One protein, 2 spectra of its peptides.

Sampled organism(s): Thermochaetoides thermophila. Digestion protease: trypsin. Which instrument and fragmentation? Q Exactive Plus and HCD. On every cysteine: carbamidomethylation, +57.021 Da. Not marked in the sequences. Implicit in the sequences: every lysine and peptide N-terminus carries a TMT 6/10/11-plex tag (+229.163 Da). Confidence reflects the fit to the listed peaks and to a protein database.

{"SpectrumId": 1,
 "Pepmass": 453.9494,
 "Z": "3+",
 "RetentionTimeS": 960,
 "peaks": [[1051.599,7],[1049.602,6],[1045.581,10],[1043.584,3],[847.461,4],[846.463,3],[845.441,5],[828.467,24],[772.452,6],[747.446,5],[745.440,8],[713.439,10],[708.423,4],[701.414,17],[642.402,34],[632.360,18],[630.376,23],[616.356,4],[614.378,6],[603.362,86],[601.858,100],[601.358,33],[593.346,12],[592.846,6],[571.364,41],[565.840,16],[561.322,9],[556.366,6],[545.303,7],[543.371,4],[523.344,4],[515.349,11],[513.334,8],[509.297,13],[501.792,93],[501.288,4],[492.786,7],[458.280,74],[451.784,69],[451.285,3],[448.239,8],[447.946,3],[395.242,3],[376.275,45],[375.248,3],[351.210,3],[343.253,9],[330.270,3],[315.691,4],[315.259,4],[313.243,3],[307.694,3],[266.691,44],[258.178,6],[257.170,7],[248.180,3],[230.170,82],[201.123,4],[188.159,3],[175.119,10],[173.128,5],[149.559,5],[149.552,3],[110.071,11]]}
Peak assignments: 376.275 -> y1, 266.691 -> y2^2+, 395.242 -> y5^2+, 451.784 -> y6^2+, 509.297 -> y7^2+, 343.253 -> b1, 458.280 -> b2, 571.364 -> b3, 642.402 -> b4, 713.439 -> b5, 828.467 -> b6, 492.786 -> b7^2+, 515.349 -> y2-NH3, 258.178 -> y2-NH3^2+, 630.376 -> y3-NH3, 315.691 -> y3-NH3^2+, 701.414 -> y4-NH3, 351.210 -> y4-NH3^2+, 772.452 -> y5-NH3, 315.259 -> a1, 543.371 -> a3, 447.946 -> p-H2O^3+, 230.170 -> cleaved tag
Leading candidate: LDLAADRK (firm)

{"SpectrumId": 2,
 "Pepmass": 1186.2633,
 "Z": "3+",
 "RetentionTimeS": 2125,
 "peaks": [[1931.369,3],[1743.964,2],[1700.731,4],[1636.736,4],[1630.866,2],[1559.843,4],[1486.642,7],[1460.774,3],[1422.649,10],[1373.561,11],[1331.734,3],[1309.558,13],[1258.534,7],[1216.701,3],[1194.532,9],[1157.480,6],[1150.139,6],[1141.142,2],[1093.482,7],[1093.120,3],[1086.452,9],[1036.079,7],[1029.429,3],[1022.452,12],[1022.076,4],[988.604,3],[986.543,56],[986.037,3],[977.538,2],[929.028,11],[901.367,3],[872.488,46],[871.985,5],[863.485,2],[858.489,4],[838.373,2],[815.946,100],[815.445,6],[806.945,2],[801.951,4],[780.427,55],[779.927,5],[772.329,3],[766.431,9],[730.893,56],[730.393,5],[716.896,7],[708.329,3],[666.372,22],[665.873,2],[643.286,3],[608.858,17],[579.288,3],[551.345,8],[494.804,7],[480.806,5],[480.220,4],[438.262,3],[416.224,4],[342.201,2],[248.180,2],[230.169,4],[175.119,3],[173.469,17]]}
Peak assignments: 175.119 -> y1, 480.220 -> y4, 643.286 -> y5, 772.329 -> y6, 901.367 -> y7, 1029.429 -> y8, 1086.452 -> y9, 1157.480 -> y10, 1258.534 -> y11, 1373.561 -> y12, 1486.642 -> y13, 1700.731 -> y15, 438.262 -> b3^2+, 988.604 -> b4, 494.804 -> b4^2+, 551.345 -> b5^2+, 1216.701 -> b6, 608.858 -> b6^2+, 1331.734 -> b7, 666.372 -> b7^2+, 1460.774 -> b8, 730.893 -> b8^2+, 1559.843 -> b9, 780.427 -> b9^2+, 815.946 -> b10^2+, 1743.964 -> b11, 872.488 -> b11^2+, 929.028 -> b12^2+, 986.543 -> b13^2+, 1036.079 -> b14^2+, 1150.139 -> b16^2+, 416.224 -> y4-CH4SO, 579.288 -> y5-CH4SO, 708.329 -> y6-CH4SO, 1022.452 -> y9-CH4SO, 1093.482 -> y10-CH4SO, 1194.532 -> y11-CH4SO, 1309.558 -> y12-CH4SO, 1422.649 -> y13-CH4SO, 1636.736 -> y15-CH4SO, 858.489 -> b3-NH3, 806.945 -> b10-H2O^2+, 863.485 -> b11-H2O^2+, 977.538 -> b13-H2O^2+, 342.201 -> IID internal, 230.169 -> cleaved tag
Leading candidate: KQCIIDDEVALLDVLDTAGQEEYSAM[+15.9949]R (firm)

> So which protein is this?
Ras-like protein (CTHT_0039070, G0S3W0, Chaetomium thermophilum).

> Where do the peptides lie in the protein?
KQCIIDDEVALLDVLDTAGQEEYSAMR (47-73), LDLAADRK (123-130).

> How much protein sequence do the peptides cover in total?
The sequence coverage is 35 of 214 residues, equal to 16%.